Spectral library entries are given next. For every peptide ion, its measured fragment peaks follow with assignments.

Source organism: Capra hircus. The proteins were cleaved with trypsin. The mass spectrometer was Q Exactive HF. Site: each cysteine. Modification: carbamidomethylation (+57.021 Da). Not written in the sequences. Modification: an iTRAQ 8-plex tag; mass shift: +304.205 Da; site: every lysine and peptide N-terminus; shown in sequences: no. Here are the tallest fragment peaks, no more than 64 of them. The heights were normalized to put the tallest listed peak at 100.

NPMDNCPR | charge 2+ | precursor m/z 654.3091
546.245 [100] (y4+), 419.252 [89] (b1+), 889.367 [82] (y7+), 1003.407 [67], 255.145 [48] (y2-NH3+),
272.171 [33] (y2+), 986.381 [26], 661.270 [26] (y5+), 201.182 [21], 175.119 [17] (y1+),
147.109 [16], 529.215 [16] (y4-NH3+), 458.173 [16] (internal PMDN), 792.316 [16] (y6+), 872.344 [15] (y7-NH3+),
391.259 [13] (a1+), 203.184 [13], 227.433 [13], 618.202 [12] (internal PMDNC), 415.176 [11] (y3-NH3+),
432.202 [11] (y3+), 171.454 [10], 212.139 [9], 309.090 [8], 158.093 [8] (y1-NH3+),
1165.531 [8], 475.199 [8], 344.125 [8] (internal PMD), 221.195 [7], 332.964 [7],
112.087 [7] (imm. R-NH3), 485.183 [7], 424.118 [7], 219.194 [7], 645.794 [7] (p-NH3++),
165.118 [7], 171.380 [7], 145.100 [6], 943.401 [6], 227.408 [6],
160.087 [6], 205.191 [6], 401.244 [6], 894.004 [6], 109.502 [6],
680.975 [6], 125.266 [6], 104.053 [5] (imm. M), 139.063 [5], 133.046 [5]
Estimated confidence: very high

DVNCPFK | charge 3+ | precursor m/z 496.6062
420.235 [100] (b1+), 451.313 [48] (y1+), 133.043 [47] (imm. C(cam)), 153.108 [36], 633.347 [34] (b3+),
201.182 [31], 519.303 [30] (b2+), 203.184 [24], 219.192 [21], 598.382 [20] (y2+),
147.109 [18], 221.194 [17], 695.434 [15] (y3+), 102.055 [14], 305.208 [13] (cleaved tag),
217.134 [13], 426.779 [13], 369.257 [12], 205.190 [12], 132.077 [11],
426.277 [11], 145.100 [10], 571.814 [10], 141.091 [8], 362.230 [8],
557.818 [8], 129.102 [8], 223.200 [8], 491.311 [7] (a2+), 214.119 [7],
149.117 [7], 571.317 [7], 557.319 [7], 237.153 [7], 139.087 [6],
765.388 [6], 492.798 [5], 163.111 [5], 143.104 [5], 461.292 [5],
570.814 [5], 460.785 [5], 419.231 [5], 141.103 [5], 605.352 [5] (a3+),
481.305 [5], 322.236 [5], 580.363 [5], 348.217 [4] (y3++), 159.104 [4],
165.117 [4], 130.086 [4], 507.292 [4], 702.362 [4], 397.190 [4],
492.299 [4], 793.383 [4] (b4+), 483.221 [4], 509.297 [4], 506.292 [4],
226.119 [3], 110.071 [3], 171.076 [3], 547.344 [3]
Estimated confidence: very high

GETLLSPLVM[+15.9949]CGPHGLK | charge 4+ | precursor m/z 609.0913
592.320 [100] (b3+), 705.409 [92] (b4+), 451.313 [73] (y1+), 227.434 [73], 110.071 [70] (imm. H),
574.312 [58] (b3-H2O+), 201.182 [57], 491.270 [56] (b2+), 219.193 [47], 183.150 [46],
211.145 [40], 147.108 [38], 203.185 [36], 221.194 [34], 145.101 [33],
621.419 [33] (y3+), 305.212 [31] (cleaved tag), 157.097 [30], 205.191 [28], 677.406 [26] (a4+),
687.400 [25] (b4-H2O+), 227.404 [23], 163.112 [22], 102.055 [22] (imm. E), 818.488 [22] (b5+),
101.071 [19], 564.407 [19] (y2+), 578.315 [19], 732.914 [18], 362.230 [18] (b1+),
733.438 [17], 323.220 [17], 287.662 [15], 141.093 [15], 564.310 [15],
129.102 [15], 418.289 [15], 101.023 [14], 169.134 [14], 548.290 [14],
139.087 [14], 704.402 [14], 912.545 [14] (y6+), 627.847 [14], 136.076 [14],
2155.749 [14], 273.392 [13], 159.105 [13], 274.691 [13], 310.210 [13] (internal PLV),
392.189 [13], 143.107 [13], 201.127 [12], 299.655 [12], 599.233 [12],
649.325 [12], 363.019 [12], 111.093 [11], 298.177 [11] (internal LSP)
Estimated confidence: very high

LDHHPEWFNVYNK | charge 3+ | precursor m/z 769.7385
110.071 [100] (imm. H), 533.321 [66] (b2+), 670.377 [38] (b3+), 201.184 [38], 418.296 [26] (b1+),
227.428 [26], 219.193 [25], 221.195 [22], 145.101 [21], 147.109 [21],
227.104 [21] (internal PE), 642.386 [20] (a3+), 305.211 [20] (cleaved tag), 807.444 [20] (b4+), 451.318 [19] (y1+),
203.184 [18], 728.423 [16] (y3+), 779.444 [16] (a4+), 517.274 [15] (b6++), 136.076 [15] (imm. Y),
404.225 [14] (b4++), 205.191 [12], 565.363 [12] (y2+), 175.120 [12], 413.178 [11],
163.112 [11], 323.217 [11], 159.105 [10], 141.092 [10], 141.104 [9],
223.201 [8], 139.086 [8], 808.436 [8], 206.049 [8], 165.119 [8],
157.097 [8], 191.100 [7], 596.304 [7], 104.577 [7], 762.417 [7],
130.758 [7]
Estimated confidence: very high

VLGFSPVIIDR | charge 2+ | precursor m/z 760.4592
175.119 [100] (y1+), 1215.709 [70], 1116.645 [70] (y10+), 404.278 [54] (b1+), 1003.563 [38] (y9+),
305.209 [30], 201.182 [28], 712.430 [27] (y6+), 203.184 [21], 145.101 [19],
147.109 [18], 227.438 [16], 197.129 [16] (internal PV), 376.284 [16] (a1+), 141.094 [15],
227.407 [14], 517.361 [13] (b2+), 169.134 [13] (internal PV-CO), 946.533 [12] (y8+), 1373.812 [12],
310.213 [12] (internal PVI), 159.104 [11], 1004.593 [11] (b7+), 799.446 [11], 219.193 [11],
304.224 [11], 158.092 [10] (y1-NH3+), 1377.810 [9], 273.121 [9] (y2-NH3+), 221.195 [9],
110.072 [9], 451.313 [9], 290.145 [8] (y2+), 136.076 [8], 139.087 [8],
284.161 [7] (internal SPV), 574.386 [7] (b3+), 790.469 [7] (b5-H2O+), 516.314 [7] (y4+), 601.332 [6],
171.300 [6], 112.088 [6] (imm. R-NH3), 205.190 [6], 1126.629 [6], 226.120 [5],
163.111 [5], 165.118 [5], 356.130 [5], 107.510 [5], 394.962 [5],
441.825 [5], 721.439 [5], 162.978 [5], 329.038 [5], 145.763 [5],
420.165 [5], 100.713 [4]
Estimated confidence: very high